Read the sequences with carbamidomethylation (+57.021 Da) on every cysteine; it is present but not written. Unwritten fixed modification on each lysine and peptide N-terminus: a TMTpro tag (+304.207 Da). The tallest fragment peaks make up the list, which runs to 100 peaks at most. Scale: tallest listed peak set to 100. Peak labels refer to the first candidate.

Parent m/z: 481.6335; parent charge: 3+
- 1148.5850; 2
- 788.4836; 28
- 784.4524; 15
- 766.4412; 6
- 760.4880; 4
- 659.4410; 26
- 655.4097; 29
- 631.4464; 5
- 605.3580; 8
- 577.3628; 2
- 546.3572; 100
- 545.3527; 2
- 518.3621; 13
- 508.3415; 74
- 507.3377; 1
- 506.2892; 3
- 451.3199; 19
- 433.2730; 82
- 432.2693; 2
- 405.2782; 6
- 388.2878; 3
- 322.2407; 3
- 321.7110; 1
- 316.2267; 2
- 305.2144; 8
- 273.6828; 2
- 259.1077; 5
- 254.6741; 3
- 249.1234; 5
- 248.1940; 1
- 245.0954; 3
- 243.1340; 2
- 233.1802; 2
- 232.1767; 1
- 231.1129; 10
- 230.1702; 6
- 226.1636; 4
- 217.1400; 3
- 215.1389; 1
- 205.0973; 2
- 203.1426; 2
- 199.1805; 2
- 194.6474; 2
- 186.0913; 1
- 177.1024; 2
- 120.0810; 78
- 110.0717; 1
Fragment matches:
120.0810 → imm. F
177.1024 → internal FG-CO
205.0973 → internal FG
215.1389 → internal IE-CO
226.1636 → y1++
243.1340 → internal IE
254.6741 → y2++
305.2144 → whole tag
405.2782 → a1
433.2730 → b1
451.3199 → y1
508.3415 → y2
518.3621 → a2
546.3572 → b2
631.4464 → a3
655.4097 → y3
659.4410 → b3
760.4880 → a4
766.4412 → y4-H2O
784.4524 → y4
788.4836 → b4
Suggested sequence: QLIEFGK [near certain, 99%]
Modifications: only the fixed ones
Elemental formula: C55[13C]14H113N11[15N]4O17
Error: -0.2 ppm
Share of listed intensity explained: 87%
Bond coverage: 6 of 6
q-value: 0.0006
Taxon: Python bivittatus
Precursor neutral mass: 1441.879 Da

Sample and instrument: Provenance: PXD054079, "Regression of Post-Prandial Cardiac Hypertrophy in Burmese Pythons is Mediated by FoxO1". The sample material stems from Python bivittatus. The digestion used trypsin. Instrument = Q Exactive HF-X. The peak lists were processed by MaxQuant, which moves fragments of known charge to their 1+ m/z.